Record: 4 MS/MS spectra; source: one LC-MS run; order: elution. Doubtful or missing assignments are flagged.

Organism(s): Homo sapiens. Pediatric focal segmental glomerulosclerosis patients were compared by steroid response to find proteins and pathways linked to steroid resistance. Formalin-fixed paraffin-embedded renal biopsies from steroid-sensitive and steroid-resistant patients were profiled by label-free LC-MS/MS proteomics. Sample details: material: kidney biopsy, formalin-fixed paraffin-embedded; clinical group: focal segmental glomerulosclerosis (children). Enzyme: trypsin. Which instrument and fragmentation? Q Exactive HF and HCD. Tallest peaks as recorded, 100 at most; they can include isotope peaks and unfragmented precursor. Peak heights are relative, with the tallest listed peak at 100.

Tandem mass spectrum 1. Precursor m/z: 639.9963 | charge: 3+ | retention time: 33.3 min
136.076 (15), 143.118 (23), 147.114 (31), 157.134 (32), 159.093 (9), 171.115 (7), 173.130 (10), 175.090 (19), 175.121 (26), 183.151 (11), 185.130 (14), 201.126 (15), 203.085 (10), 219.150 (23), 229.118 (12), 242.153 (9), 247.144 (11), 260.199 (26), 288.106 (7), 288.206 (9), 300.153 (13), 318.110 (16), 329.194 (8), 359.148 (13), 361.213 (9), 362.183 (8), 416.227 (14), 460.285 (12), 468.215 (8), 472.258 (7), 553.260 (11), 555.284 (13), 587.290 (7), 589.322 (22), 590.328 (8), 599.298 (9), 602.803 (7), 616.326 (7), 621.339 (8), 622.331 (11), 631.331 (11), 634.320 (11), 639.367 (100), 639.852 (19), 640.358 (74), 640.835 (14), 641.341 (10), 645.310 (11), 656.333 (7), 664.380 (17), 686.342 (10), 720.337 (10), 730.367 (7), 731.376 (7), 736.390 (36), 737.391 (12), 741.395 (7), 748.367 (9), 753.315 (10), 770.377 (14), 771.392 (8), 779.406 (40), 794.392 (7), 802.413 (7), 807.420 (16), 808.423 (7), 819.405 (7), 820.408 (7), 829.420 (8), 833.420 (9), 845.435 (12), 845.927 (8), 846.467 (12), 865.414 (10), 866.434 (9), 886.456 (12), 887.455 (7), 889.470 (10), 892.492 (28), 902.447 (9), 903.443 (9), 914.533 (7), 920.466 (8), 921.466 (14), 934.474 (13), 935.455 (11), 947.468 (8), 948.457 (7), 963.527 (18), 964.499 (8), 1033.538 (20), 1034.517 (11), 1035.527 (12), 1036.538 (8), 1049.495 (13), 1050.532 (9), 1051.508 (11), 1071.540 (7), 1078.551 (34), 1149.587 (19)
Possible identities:
  KDDPVTNLNNAFEVAE[Methyl]K: probable
Mods: methylation on E16; From protein: Alpha-actinin-4 (ACTN4, O43707); Order taken from the database: K1-V5, A15-E16
Ions assigned: 147.114 (y1), 361.213 (y3), 460.285 (y4), 555.284 (b5), 589.322 (y5), 590.328 (y5 iso1), 634.320 (precursor-NH3^3+), 656.333 (b6), 736.390 (y6), 737.391 (y6 iso1), 770.377 (b7), 771.392 (y14-H2O^2+), 807.420 (y7), 808.423 (y7 iso1), 829.420 (y15-NH3^2+), 866.434 (b8-NH3), 886.456 (b16^2+), 921.466 (y8), 1035.527 (y9), 1036.538 (y9 iso1)

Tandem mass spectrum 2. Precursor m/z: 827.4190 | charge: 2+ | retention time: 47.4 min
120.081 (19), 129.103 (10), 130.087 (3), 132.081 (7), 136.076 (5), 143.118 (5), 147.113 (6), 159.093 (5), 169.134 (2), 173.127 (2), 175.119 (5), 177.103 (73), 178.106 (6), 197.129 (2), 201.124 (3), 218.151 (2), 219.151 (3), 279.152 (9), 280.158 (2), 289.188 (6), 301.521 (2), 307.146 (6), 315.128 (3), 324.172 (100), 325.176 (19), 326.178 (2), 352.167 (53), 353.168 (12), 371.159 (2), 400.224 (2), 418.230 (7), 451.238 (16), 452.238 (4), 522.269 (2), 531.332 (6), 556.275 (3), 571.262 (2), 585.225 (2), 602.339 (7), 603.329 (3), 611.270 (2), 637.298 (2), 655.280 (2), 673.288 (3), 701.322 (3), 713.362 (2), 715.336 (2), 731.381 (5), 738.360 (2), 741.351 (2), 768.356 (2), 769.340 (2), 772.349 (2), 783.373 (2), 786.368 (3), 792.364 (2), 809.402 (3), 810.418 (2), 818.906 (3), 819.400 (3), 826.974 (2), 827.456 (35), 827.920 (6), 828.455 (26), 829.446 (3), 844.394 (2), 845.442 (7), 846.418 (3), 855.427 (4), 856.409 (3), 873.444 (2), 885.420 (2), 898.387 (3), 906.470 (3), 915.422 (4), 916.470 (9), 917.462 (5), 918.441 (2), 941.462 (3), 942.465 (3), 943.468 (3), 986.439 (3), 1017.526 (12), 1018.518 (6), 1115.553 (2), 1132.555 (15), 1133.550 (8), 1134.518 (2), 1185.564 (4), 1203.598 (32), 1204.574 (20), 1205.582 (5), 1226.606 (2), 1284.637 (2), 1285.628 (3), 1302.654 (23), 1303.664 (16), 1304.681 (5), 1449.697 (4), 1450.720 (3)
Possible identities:
  [Carbamidomethyl]-FFVADTANEALEAAK: favoured
Ions assigned: 120.081 (immonium F), 129.103 (y1-H2O), 130.087 (y1-NH3), 147.113 (y1), 177.103 (a1), 178.106 (a1 iso1), 201.124 (y2-NH3), 218.151 (y2), 289.188 (y3), 315.128 (ANE internal), 324.172 (a2), 325.176 (a2 iso1), 326.178 (a2 iso2), 352.167 (b2), 353.168 (b2 iso1), 400.224 (y4-H2O), 418.230 (y4), 451.238 (b3), 452.238 (b3 iso1), 522.269 (b4), 637.298 (b5), 731.381 (y7), 738.360 (b6), 818.906 (precursor-NH3^2+), 819.400 (precursor-NH3^2+ iso1), 845.442 (y8), 916.470 (y9), 1017.526 (y10), 1132.555 (y11), 1133.550 (y11 iso1), 1185.564 (y12-H2O), 1203.598 (y12), 1284.637 (y13-H2O), 1285.628 (y13-NH3), 1302.654 (y13), 1303.664 (y13 iso1)

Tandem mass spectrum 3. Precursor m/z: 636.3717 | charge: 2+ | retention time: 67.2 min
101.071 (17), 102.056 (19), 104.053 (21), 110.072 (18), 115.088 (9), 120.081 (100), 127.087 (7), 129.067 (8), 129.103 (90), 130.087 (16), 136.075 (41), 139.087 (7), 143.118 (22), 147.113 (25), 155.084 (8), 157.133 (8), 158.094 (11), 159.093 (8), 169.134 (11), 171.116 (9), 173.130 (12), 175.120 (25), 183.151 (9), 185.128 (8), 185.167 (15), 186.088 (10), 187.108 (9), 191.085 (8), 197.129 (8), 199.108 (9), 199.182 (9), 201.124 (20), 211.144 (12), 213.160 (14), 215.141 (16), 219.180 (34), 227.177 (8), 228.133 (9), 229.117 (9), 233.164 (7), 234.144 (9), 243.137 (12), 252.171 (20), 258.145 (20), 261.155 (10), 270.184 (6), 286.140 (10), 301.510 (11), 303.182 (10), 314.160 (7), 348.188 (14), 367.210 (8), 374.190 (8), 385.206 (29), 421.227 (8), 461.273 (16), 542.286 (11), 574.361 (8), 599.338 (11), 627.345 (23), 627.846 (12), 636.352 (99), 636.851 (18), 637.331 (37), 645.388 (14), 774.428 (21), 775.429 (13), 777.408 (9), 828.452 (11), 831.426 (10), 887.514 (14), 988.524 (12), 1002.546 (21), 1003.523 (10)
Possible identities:
  [Formyl]-LKDLEALLNSK: favoured
  LK[Formyl]DLEALLNSK: outside chance
Localization is not certain.
From protein: Prelamin-A/C (LMNA, P02545)
Ions assigned (first sequence): 102.056 (immonium E), 129.103 (y1-H2O), 130.087 (y1-NH3), 147.113 (y1), 234.144 (y2), 252.171 (b2-H2O), 270.184 (b2), 348.188 (y3), 385.206 (b3), 461.273 (y4), 574.361 (y5), 599.338 (a5), 627.345 (b5), 645.388 (y6), 774.428 (y7), 775.429 (y7 iso1), 887.514 (y8), 1002.546 (y9)

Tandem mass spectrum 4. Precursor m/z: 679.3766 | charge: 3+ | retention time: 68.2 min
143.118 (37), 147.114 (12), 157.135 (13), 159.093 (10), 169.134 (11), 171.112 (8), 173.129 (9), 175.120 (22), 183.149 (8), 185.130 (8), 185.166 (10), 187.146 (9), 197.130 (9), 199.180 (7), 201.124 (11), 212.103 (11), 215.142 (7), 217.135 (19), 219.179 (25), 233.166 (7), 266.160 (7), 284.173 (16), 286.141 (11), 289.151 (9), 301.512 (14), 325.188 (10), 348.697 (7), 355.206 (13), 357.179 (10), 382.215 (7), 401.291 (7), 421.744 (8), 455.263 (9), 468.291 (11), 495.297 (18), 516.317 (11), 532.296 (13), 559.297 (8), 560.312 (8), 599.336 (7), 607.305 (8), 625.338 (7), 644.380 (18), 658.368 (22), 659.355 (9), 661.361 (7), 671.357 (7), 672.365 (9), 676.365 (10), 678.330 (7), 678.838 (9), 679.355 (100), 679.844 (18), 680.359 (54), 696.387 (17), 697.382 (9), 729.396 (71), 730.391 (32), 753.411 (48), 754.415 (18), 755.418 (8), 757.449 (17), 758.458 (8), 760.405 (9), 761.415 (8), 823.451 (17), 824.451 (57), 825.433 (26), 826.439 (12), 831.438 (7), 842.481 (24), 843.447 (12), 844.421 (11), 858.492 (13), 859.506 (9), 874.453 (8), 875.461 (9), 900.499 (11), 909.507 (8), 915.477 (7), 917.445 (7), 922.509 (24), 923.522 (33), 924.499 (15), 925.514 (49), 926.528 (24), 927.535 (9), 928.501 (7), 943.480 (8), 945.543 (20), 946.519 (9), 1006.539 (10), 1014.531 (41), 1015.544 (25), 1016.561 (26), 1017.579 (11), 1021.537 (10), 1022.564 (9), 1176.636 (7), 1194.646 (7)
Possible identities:
  [Carbamidomethyl]-IPNIYAIGDVVAGPMLAHK: probable
Mods: carbamidomethylation on the N-terminus; From protein: Dihydrolipoyl dehydrogenase, mitochondrial (DLD, P09622); Order taken from the database: P2-N3, G8-D9
Ions assigned: 143.118 (a1), 147.114 (y1), 171.112 (b1), 284.173 (y2), 286.141 (IGD internal), 325.188 (PNI internal), 348.697 (y6^2+), 355.206 (y3), 357.179 (AIGD internal), 382.215 (b3), 468.291 (y4), 495.297 (b4), 560.312 (y11-H2O^2+), 599.336 (y5), 658.368 (b5), 696.387 (y6), 729.396 (b6), 753.411 (y7), 754.415 (y7 iso1), 755.418 (y7 iso2), 824.451 (y8), 842.481 (b7), 923.522 (y9), 924.499 (y18-H2O^2+), 1014.531 (b9), 1015.544 (b9 iso1), 1176.636 (y12-H2O), 1194.646 (y12)